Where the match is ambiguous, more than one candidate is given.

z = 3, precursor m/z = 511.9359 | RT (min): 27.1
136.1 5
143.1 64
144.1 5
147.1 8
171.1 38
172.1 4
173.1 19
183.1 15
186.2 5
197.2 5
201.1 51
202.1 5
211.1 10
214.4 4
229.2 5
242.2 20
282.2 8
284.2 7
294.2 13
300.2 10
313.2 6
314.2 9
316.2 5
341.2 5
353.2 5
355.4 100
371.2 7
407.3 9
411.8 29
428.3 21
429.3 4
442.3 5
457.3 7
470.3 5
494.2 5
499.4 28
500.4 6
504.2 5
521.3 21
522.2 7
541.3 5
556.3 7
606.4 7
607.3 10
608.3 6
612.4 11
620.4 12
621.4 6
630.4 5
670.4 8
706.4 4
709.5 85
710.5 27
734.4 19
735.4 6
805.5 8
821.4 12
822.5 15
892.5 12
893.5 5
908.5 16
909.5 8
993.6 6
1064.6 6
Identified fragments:
143.1  a2+
147.1  y1+
171.1  b2+
242.2  b3+
294.2  y2+
341.2  b4+
407.3  y3+
442.3  a5+
470.3  b5+
521.3  y4+
522.2  y4+ 13C
541.3  b6+
620.4  y5+
621.4  y5+ 13C
734.4  y6+
735.4  y6+ 13C
805.5  y7+
892.5  y8+
893.5  y8+ 13C
993.6  y9+
1064.6  y10+
Best match: GLAVEATSANVNIM(ox)K
Estimated probability: 99%
Next best: nothing close
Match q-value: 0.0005
Protein match: Large ribosomal subunit protein bL9 (rplI, B8I4B5)
Residues: 34-48
Organism: Ruminiclostridium cellulolyticum
Neutral mass: 1532.786 Da
Order not fixed by the main ion series: G1-L2

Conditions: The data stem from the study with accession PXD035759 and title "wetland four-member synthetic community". Sample conditions: organism: Ruminiclostridium cellulolyticum + Desulfovibrio vulgaris + Methanospirillum hungatei + Methanosaeta concilii; strain: H10 + Hildenborough + JF-1 + GP6; material: cells (quad-culture cell pellet); medium: modified VM medium with 10 g/L cellulose. Enzyme used for proteolysis: trypsin. Spectra were acquired by HCD fragmentation; the instrument was LTQ Orbitrap Elite. Expect fragment mass errors of up to 0.5 m/z.